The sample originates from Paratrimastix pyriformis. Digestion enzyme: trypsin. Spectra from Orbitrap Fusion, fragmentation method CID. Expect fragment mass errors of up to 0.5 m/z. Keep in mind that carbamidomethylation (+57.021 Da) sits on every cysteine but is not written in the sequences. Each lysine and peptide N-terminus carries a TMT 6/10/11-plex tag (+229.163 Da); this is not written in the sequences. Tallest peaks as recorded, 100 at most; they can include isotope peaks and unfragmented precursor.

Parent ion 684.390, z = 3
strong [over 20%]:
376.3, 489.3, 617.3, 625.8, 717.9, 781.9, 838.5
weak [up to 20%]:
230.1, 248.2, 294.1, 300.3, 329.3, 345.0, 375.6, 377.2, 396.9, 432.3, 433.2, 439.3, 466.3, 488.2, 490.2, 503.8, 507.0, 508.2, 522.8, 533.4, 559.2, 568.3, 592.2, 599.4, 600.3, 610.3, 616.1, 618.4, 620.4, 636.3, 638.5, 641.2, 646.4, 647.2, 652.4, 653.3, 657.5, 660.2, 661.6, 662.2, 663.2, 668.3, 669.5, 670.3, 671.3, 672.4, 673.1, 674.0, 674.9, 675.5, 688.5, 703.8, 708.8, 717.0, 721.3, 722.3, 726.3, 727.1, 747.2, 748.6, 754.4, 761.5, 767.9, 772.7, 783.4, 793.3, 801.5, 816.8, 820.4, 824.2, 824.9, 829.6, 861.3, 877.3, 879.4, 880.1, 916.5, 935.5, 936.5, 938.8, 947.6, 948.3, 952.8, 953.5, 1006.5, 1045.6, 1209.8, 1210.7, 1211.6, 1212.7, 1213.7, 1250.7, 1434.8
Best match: VHGSPLGEEDIAQLK
P(correct): 0.99
Modified residues: only the fixed ones; Chemical formula: C85[13C]8H153N21[15N]2O28; Bond coverage: 8 of 14; Protein: transketolase (PAPYR_458, A0ABQ8UYJ8); Organism: Paratrimastix pyriformis; Residues the ladder does not order: V1-S4, P5-L6, G7-E8, I11-A12
Matched peaks:
m/z 376.3: y1
m/z 377.2: y1 M+1
m/z 489.3: y2
m/z 490.2: y2 M+1
m/z 503.8: b8(2+)
m/z 568.3: b9(2+)
m/z 599.4: y3-18
m/z 610.3: b4
m/z 617.3: y3
m/z 618.4: y3 M+1
m/z 625.8: b10(2+)
m/z 670.3: y4-18
m/z 671.3: y4-17
m/z 708.8: b12-18(2+)
m/z 717.9: b12(2+)
m/z 721.3: y11(2+)
m/z 781.9: b13(2+)
m/z 783.4: y5-18
m/z 801.5: y5
m/z 820.4: b6
m/z 838.5: b14(2+)
m/z 916.5: y6